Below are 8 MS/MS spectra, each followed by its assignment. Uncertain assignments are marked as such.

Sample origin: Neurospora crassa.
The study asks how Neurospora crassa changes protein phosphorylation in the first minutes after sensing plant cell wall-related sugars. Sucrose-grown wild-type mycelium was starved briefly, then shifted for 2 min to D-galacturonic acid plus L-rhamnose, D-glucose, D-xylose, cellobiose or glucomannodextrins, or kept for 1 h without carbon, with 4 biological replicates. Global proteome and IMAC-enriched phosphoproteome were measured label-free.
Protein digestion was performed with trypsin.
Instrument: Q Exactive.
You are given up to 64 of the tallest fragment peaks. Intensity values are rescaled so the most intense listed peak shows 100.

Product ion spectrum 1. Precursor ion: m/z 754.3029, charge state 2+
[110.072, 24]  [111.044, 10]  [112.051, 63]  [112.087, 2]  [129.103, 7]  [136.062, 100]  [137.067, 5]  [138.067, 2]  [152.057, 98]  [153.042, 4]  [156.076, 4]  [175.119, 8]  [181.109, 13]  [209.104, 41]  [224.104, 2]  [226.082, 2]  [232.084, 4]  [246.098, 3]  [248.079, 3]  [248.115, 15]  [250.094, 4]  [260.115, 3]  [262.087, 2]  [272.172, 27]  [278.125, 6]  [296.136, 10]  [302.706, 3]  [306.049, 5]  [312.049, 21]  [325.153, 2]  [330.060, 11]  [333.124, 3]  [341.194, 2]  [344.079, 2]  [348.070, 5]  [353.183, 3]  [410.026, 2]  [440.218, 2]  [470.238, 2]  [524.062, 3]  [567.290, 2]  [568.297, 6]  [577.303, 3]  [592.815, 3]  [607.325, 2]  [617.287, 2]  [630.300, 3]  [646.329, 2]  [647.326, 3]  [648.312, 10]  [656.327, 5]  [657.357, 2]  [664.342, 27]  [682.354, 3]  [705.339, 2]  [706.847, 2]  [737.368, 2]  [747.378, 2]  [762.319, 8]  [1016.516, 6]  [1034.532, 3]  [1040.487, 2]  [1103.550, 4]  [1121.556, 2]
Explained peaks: 175.12 is y1; 272.17 is y2; 762.32 is y6; 209.10 is b2; 341.19 is y3-H3PO4; 470.24 is y4-H3PO4; 567.29 is y5-H3PO4; 664.34 is y6-H3PO4; 1034.53 is y10-H3PO4; 278.13 is b3-H3PO4; 648.31 is b7-H3PO4; 181.11 is a2; 110.07 is H immonium; 112.09 is R-NH3 immonium
Top hit: HAS[Phospho]PTATPPES[Phospho]PR (tentative); HASPTAT[Phospho]PPES[Phospho]PR (doubtful); HASPT[Phospho]ATPPES[Phospho]PR (doubtful)
The peaks do not settle the modification site.

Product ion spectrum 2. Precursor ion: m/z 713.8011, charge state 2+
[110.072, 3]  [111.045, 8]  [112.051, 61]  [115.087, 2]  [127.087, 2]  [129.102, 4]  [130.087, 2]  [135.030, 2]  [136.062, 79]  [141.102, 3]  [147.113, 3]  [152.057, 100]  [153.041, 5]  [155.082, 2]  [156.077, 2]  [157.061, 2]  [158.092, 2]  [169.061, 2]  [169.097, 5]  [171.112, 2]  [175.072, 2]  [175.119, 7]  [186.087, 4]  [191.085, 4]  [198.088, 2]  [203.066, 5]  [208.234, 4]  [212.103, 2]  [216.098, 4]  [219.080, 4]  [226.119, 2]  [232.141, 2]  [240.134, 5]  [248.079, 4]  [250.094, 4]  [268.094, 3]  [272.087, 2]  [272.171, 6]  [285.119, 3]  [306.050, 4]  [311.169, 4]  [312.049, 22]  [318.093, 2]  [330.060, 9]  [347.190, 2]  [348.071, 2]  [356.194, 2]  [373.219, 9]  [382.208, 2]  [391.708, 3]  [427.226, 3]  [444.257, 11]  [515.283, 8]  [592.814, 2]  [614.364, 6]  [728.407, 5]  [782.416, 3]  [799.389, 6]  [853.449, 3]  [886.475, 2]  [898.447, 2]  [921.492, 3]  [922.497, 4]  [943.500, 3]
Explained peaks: 175.12 is y1; 373.22 is y3; 444.26 is y4; 614.36 is y6; 728.41 is y7; 886.48 is y9; 943.50 is y10; 203.07 is b2; 158.09 is y1-NH3; 356.19 is y3-NH3; 427.23 is y4-NH3; 782.42 is y8-NH3; 391.71 is y8-NH3 2+; 272.09 is b3-H3PO4; 175.07 is a2
Top hit: SDS[Phospho]NGSANGIAPTR (fairly confident)

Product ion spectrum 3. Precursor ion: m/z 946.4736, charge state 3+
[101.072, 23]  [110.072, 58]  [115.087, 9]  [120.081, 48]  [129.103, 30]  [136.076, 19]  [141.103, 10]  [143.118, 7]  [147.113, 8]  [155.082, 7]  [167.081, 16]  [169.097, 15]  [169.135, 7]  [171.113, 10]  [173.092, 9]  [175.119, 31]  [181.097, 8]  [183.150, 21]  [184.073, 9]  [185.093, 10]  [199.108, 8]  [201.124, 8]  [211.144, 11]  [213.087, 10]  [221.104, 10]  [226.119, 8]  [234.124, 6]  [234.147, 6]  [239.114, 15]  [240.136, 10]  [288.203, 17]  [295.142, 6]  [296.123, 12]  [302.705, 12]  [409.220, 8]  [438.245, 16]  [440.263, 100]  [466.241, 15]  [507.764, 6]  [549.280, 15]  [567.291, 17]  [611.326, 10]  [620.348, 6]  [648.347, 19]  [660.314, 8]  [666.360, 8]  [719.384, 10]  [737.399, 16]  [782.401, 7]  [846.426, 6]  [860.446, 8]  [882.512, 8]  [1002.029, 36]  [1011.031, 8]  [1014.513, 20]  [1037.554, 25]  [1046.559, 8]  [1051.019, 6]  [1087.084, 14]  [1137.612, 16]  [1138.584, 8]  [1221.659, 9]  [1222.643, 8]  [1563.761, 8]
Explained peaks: 175.12 is y1; 440.26 is y4; 660.31 is y12 2+; 1051.02 is y20 2+; 201.12 is b2; 466.24 is b4; 567.29 is b5; 666.36 is b6; 737.40 is b7; 1221.66 is y12-H3PO4; 611.33 is y12-H3PO4 2+; 860.45 is y17-H3PO4 2+; 1002.03 is y20-H3PO4 2+; 1087.08 is y22-H3PO4 2+; 1137.61 is y23-H3PO4 2+; 549.28 is b5-H2O; 648.35 is b6-H2O; 719.38 is b7-H2O; 438.25 is a4; 141.10 is internal AP-CO; 143.12 is internal VA-CO; 167.08 is internal PS-H2O; 169.10 is internal AP; 171.11 is internal VA; 183.15 is internal LP-CO; 185.09 is internal PS; 211.14 is internal LP; 221.10 is internal HT-H2O; 226.12 is internal GAP; 239.11 is internal HT; 409.22 is internal HTVA; 101.07 is Q immonium; 110.07 is H immonium; 120.08 is F immonium
Top hit: LSQHTVAPSVGAQELPSFGAPRS[Phospho]PPAR (tentative); LSQHTVAPSVGAQELPS[Phospho]FGAPRSPPAR (tentative)
The peaks do not settle the modification site.

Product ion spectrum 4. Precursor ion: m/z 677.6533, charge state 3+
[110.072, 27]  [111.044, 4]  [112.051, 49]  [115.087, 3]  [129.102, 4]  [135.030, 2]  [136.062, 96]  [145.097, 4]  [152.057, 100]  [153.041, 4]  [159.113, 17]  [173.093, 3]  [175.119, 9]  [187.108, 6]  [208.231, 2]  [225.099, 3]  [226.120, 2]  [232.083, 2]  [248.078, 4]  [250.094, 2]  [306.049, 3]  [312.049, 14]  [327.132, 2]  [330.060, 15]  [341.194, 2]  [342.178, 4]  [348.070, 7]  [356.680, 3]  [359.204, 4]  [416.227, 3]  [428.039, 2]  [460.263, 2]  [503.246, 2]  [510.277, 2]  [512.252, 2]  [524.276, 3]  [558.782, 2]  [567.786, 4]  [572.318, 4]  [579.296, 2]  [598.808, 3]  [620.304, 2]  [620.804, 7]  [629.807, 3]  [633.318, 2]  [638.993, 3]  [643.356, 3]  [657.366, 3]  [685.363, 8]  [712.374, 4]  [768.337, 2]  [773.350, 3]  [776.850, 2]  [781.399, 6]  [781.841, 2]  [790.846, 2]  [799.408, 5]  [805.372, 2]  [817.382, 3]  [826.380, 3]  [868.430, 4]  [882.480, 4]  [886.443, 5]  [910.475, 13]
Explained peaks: 175.12 is y1; 359.20 is y3; 572.32 is y6; 643.36 is y7; 173.09 is b2; 416.23 is b4; 685.36 is b7; 910.48 is b9; 524.28 is b10 2+; 567.79 is b11 2+; 341.19 is y3-H2O; 342.18 is y3-NH3; 712.37 is y8-H3PO4; 799.41 is y9-H3PO4; 886.44 is y10-H3PO4; 512.25 is y11-H3PO4 2+; 558.78 is b11-H2O 2+; 145.10 is a2; 657.37 is a7; 882.48 is a9; 110.07 is H immonium
Top hit: TASRPTAPQHSSS[Phospho]AGGVPSR (leaning); TASRPTAPQHSS[Phospho]SAGGVPSR (doubtful); TASRPTAPQHS[Phospho]SSAGGVPSR (doubtful)
The peaks do not settle the modification site.

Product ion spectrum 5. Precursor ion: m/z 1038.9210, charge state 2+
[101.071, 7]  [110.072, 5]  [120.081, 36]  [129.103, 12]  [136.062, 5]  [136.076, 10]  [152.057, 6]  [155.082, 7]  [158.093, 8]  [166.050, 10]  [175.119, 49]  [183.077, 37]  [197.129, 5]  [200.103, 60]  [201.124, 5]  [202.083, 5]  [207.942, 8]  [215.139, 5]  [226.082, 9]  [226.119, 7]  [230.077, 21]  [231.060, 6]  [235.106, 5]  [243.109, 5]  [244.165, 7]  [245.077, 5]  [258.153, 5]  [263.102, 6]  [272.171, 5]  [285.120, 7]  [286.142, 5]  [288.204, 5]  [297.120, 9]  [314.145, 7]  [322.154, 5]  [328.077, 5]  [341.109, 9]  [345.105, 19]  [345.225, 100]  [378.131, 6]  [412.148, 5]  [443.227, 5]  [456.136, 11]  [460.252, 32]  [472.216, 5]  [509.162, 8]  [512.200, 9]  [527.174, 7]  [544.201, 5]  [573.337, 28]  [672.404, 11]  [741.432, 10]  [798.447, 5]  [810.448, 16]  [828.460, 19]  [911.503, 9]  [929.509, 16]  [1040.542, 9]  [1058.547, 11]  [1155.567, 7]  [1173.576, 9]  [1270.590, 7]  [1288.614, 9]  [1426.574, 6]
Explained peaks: 175.12 is y1; 288.20 is y2; 345.23 is y3; 460.25 is y4; 573.34 is y5; 672.40 is y6; 200.10 is b2; 314.15 is b3; 544.20 is b5; 158.09 is y1-NH3; 443.23 is y4-NH3; 741.43 is y7-H3PO4; 828.46 is y8-H3PO4; 929.51 is y9-H3PO4; 1058.55 is y10-H3PO4; 1173.58 is y11-H3PO4; 1288.61 is y12-H3PO4; 183.08 is b2-NH3; 297.12 is b3-NH3; 412.15 is b4-NH3; 527.17 is b5-NH3; 202.08 is internal ND-CO; 230.08 is internal ND; 231.06 is internal DD; 235.11 is internal DF-CO; 243.11 is internal QN; 245.08 is internal DE; 263.10 is internal DF; 286.14 is internal IDG; 345.11 is internal NDD; 378.13 is internal DDF; 101.07 is Q immonium; 120.08 is F immonium
Top hit: AQNDDFDDETSS[Phospho]VIDGLR (leaning); AQNDDFDDETS[Phospho]SVIDGLR (doubtful)
The peaks do not settle the modification site.

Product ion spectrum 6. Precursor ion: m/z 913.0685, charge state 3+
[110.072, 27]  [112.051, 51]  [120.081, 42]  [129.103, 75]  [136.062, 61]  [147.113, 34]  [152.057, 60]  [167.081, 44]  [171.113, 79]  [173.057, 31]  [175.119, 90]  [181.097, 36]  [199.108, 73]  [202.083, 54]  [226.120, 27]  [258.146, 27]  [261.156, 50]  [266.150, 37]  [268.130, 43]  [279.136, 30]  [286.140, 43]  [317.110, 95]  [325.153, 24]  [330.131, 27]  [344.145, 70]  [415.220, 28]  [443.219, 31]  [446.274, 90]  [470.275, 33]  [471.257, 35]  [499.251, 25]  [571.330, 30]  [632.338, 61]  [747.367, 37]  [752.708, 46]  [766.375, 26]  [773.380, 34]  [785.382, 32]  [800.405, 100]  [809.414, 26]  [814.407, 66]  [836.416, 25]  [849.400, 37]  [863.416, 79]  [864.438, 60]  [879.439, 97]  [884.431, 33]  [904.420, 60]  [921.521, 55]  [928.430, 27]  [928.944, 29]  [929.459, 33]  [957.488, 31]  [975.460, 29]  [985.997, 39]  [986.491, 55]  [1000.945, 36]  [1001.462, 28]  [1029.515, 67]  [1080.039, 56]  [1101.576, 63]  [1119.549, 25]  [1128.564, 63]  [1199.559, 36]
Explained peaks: 175.12 is y1; 446.27 is y4; 632.34 is y6; 747.37 is y7; 884.43 is y8; 499.25 is y9 2+; 173.06 is b2; 286.14 is b3; 809.41 is y15-H3PO4 2+; 849.40 is y15-H2O 2+; 928.43 is y17-H3PO4 2+; 268.13 is b3-H2O; 766.38 is b9-H2O; 258.15 is a3; 202.08 is internal SGG; 110.07 is H immonium
Top hit: DGLPTSGGVS[Phospho]APSRPNS[Phospho]IHDADAISR (doubtful); DGLPTSGGVS[Phospho]APS[Phospho]RPNSIHDADAISR (doubtful); DGLPTSGGVSAPS[Phospho]RPNS[Phospho]IHDADAISR (doubtful)
The peaks do not settle the modification site.

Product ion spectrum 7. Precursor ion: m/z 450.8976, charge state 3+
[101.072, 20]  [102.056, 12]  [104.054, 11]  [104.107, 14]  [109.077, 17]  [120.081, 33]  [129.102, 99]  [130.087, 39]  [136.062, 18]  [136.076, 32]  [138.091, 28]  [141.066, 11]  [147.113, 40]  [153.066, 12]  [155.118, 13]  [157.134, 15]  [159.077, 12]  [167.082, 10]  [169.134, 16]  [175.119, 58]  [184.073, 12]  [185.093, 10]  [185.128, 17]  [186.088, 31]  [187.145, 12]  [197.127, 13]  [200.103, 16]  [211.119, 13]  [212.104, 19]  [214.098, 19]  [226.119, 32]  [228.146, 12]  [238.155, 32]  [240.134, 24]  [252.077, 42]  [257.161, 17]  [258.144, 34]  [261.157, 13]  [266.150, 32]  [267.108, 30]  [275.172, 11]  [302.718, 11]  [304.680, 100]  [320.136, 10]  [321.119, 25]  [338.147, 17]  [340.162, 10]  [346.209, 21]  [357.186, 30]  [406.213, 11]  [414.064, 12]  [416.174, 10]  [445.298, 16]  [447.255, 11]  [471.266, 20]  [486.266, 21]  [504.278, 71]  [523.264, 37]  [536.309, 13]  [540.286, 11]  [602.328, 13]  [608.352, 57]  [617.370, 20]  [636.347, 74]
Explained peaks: 147.11 is y1; 275.17 is y2; 138.09 is y2 2+; 346.21 is y3; 447.26 is y4; 504.28 is y5; 228.15 is b2; 357.19 is b3; 129.10 is y1-H2O; 130.09 is y1-NH3; 257.16 is y2-H2O; 258.14 is y2-NH3; 486.27 is y5-H2O; 211.12 is b2-NH3; 340.16 is b3-NH3; 523.26 is b5-H3PO4; 636.35 is b6-H3PO4; 101.07 is Q immonium; 102.06 is E immonium
Top hit: AREPS[Phospho]ILGTAQK (confident)

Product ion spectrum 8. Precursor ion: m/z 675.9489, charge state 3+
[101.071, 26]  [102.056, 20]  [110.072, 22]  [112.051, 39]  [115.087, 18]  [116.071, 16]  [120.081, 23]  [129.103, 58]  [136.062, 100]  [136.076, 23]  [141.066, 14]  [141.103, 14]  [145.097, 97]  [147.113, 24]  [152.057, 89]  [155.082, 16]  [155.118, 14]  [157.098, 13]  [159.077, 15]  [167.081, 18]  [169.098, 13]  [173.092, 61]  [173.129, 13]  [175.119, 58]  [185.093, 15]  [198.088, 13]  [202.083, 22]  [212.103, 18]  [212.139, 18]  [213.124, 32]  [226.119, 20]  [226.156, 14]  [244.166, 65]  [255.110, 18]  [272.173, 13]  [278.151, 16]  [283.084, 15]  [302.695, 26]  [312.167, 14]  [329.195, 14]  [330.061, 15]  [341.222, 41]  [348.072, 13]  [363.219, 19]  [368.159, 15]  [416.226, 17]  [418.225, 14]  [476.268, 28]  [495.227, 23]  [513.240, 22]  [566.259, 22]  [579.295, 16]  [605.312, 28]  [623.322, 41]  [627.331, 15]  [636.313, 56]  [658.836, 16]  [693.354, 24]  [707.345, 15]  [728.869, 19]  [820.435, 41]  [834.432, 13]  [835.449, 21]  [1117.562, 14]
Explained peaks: 175.12 is y1; 476.27 is y4; 605.31 is y5; 820.44 is y7; 173.09 is b2; 1117.56 is y10-H3PO4; 623.32 is y12-H3PO4 2+; 658.84 is y13-H3PO4 2+; 155.08 is b2-H2O; 145.10 is a2; 102.06 is E immonium
Top hit: TASNAS[Phospho]AGAES[Phospho]VSKEGMIR (tentative); TAS[Phospho]NASAGAES[Phospho]VSKEGMIR (doubtful)
The peaks do not settle the modification site.